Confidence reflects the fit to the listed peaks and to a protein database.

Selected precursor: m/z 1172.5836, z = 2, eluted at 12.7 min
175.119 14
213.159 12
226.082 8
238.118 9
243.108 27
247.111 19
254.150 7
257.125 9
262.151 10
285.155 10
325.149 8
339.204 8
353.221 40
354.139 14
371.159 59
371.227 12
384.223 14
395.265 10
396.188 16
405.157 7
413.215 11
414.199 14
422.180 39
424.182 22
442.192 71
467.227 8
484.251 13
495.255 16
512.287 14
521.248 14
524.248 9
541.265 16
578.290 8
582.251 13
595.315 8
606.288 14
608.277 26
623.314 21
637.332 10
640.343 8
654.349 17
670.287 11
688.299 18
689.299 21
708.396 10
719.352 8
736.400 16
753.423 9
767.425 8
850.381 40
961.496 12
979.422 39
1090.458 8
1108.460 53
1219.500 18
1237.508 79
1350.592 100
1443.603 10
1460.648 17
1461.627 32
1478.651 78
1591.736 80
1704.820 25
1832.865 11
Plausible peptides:
- VGLNQQLLQLEEENQSVC(cam)SR, 0.99
Monoisotopic mass: 2343.1489 Da
Bond coverage: 15 of 19
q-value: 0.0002
Neutral mass: 2343.153 Da
Interpreted peaks: y1+ 175.119, y2+ 262.151, y3+ 422.180, y4+ 521.248, y5+ 608.277, y7+ 850.381, y8+ 979.422, y9+ 1108.460, y10+ 1237.508, y11+ 1350.592, y12+ 1478.651, y13+ 1591.736, y14+ 1704.820, y15+ 1832.865, b4+ 384.223, b5+ 512.287, b6+ 640.343, b7+ 753.423, y3-NH3+ 405.157, y9-H2O+ 1090.458, y10-H2O+ 1219.500, y12-H2O+ 1460.648, y12-NH3+ 1461.627, b5-NH3+ 495.255, b6-NH3+ 623.314, b7-NH3+ 736.400, internal NQ 243.108, internal QQ 257.125, internal GLN 285.155, internal GLNQ 413.215, internal LNQQ 484.251

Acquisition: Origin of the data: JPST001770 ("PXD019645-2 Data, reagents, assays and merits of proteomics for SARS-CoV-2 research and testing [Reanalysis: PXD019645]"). The sample was digested using trypsin. Run on Orbitrap Fusion Lumos.